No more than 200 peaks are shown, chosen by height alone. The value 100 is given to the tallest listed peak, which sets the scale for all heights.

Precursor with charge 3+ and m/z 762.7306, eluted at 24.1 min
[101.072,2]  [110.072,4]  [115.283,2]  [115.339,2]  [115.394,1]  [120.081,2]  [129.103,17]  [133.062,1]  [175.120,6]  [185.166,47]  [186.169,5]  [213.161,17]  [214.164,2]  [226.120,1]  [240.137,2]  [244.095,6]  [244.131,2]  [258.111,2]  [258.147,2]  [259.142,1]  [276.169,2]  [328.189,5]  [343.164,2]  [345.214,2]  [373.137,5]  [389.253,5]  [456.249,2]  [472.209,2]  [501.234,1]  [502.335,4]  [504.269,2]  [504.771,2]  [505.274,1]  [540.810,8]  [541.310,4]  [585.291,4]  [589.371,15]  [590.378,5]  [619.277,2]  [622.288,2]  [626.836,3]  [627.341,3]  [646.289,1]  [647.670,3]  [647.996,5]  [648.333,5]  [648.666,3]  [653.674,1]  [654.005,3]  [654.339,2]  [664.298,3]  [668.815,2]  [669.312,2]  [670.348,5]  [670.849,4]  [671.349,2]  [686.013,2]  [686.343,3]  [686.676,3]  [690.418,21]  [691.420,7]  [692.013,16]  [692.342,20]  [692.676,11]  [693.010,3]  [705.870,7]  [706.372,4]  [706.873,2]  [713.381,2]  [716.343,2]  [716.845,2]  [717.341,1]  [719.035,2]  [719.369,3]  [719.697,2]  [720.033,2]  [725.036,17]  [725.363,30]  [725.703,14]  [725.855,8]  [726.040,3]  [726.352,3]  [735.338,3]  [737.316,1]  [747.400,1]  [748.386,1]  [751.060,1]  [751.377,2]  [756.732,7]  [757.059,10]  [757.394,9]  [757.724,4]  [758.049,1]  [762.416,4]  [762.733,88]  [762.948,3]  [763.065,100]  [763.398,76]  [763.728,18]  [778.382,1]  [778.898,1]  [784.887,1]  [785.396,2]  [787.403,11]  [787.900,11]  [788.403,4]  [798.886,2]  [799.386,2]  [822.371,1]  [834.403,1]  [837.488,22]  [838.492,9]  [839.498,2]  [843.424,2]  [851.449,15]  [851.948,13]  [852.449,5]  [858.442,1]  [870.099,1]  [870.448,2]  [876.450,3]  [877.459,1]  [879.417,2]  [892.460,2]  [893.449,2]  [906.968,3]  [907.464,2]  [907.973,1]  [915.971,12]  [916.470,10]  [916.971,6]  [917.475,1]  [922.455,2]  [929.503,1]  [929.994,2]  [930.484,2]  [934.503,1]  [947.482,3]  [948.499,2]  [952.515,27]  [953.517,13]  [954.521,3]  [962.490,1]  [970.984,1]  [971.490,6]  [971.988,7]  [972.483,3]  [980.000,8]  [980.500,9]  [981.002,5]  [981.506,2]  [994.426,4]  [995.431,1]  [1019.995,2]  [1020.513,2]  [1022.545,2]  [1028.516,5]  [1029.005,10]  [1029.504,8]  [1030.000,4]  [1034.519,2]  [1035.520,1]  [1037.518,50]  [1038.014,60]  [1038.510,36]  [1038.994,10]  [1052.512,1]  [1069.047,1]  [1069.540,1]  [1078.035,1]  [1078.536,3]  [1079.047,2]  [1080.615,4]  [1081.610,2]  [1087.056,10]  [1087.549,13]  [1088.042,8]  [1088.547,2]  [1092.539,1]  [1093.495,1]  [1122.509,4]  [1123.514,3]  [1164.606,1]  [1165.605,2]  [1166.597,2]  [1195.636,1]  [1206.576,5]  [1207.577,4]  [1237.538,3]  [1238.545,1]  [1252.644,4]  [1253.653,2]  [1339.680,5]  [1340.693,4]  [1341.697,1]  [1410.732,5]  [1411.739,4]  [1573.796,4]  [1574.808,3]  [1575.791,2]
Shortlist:
#1 IVDQEKYASGDKDFTSILTR [0.99]
Modified residues: none | Mass error: +7.0 ppm | Bond coverage: 19 of 19 | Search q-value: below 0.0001 | Protein match: Extracellular ligand-binding receptor (DEACI_0435, A0A8S0XAH4) | Species: Acididesulfobacillus acetoxydans | Neutral mass: 2285.170 Da | Residues whose order the peaks leave open: none
Peak identities: imm Q = 101.072, imm F = 120.081, y1 = 175.120, a2 = 185.166, a2 isotope = 186.169, b2 = 213.161, b2 isotope = 214.164, EK-H2O internal = 240.137, DQ internal = 244.095, DK internal = 244.131, QE internal = 258.111, EK internal = 258.147, y2-NH3 = 259.142, y2 = 276.169, b3 = 328.189, VDQ internal = 343.164, DQE internal = 373.137, y3 = 389.253, b4 = 456.249, VDQE internal = 472.209, DQEK internal = 501.234, y4 = 502.335, y9++ = 540.810, y9++ isotope = 541.310, b5 = 585.291, y5 = 589.371, y5 isotope = 590.378, y11++ = 626.836, y11++ isotope = 627.341, y12++ = 670.348, y12++ isotope = 670.849, y12++ 2nd isotope = 671.349, y6 = 690.418, y6 isotope = 691.420, y18+++ = 692.013, y18+++ isotope = 692.342, y18+++ 2nd isotope = 692.676, y18+++ 3rd isotope = 693.010, y13++ = 705.870, y13++ isotope = 706.372, y13++ 2nd isotope = 706.873, b6 = 713.381, b13-H2O++ = 716.343, b13-H2O++ isotope = 716.845, b13-H2O++ 2nd isotope = 717.341, y19+++ = 725.036, precursor-H2O+++ = 756.732, precursor+++ = 762.733, precursor+++ isotope = 763.065, precursor+++ 2nd isotope = 763.398, precursor+++ 3rd isotope = 763.728, y14++ = 787.403, y14++ isotope = 787.900, y14++ 2nd isotope = 788.403, b14++ = 798.886, b14++ isotope = 799.386, y7 = 837.488, y7 isotope = 838.492, y7 2nd isotope = 839.498, y15++ = 851.449, y15++ isotope = 851.948, y15++ 2nd isotope = 852.449, b7-H2O = 858.442, b7 = 876.450, b7 isotope = 877.459, y16-H2O++ = 906.968, y16-H2O++ isotope = 907.464, y16-H2O++ 2nd isotope = 907.973, y16++ = 915.971, y16++ isotope = 916.470, y16++ 2nd isotope = 916.971, y16++ 3rd isotope = 917.475, y8-H2O = 934.503, b8 = 947.482, y8 = 952.515, y8 isotope = 953.517, y8 2nd isotope = 954.521, y17-NH3++ = 971.490, y17-NH3++ isotope = 971.988, y17-NH3++ 2nd isotope = 972.483, y17++ = 980.000, y17++ isotope = 980.500, y17++ 2nd isotope = 981.002, y17++ 3rd isotope = 981.506, y18-H2O++ = 1028.516, y18-NH3++ = 1029.005, y18-NH3++ isotope = 1029.504, y18-NH3++ 2nd isotope = 1030.000, b9 = 1034.519, b9 isotope = 1035.520, y18++ = 1037.518, y18++ isotope = 1038.014, y18++ 2nd isotope = 1038.510, y19-H2O++ = 1078.035, y19-NH3++ = 1078.536, y9 = 1080.615, y9 isotope = 1081.610, y19++ = 1087.056, y19++ isotope = 1087.549, y19++ 2nd isotope = 1088.042, y19++ 3rd isotope = 1088.547, y10 = 1195.636, b11 = 1206.576, b11 isotope = 1207.577, y12 = 1339.680, y12 isotope = 1340.693, y12 2nd isotope = 1341.697, y13 = 1410.732, y13 isotope = 1411.739, y14 = 1573.796, y14 isotope = 1574.808

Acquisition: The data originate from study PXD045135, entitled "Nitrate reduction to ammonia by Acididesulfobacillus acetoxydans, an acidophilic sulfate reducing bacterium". Sample species: Acididesulfobacillus acetoxydans. Sample details: strain: DSM 29876; material: cells; medium: anoxic basal medium with glycerol and yeast extract; time: mid-exponential phase; treatment: sulfate as electron acceptor (20 mM sulfate). The digest was prepared with trypsin. Which instrument and fragmentation? Orbitrap Exploris 480 and HCD.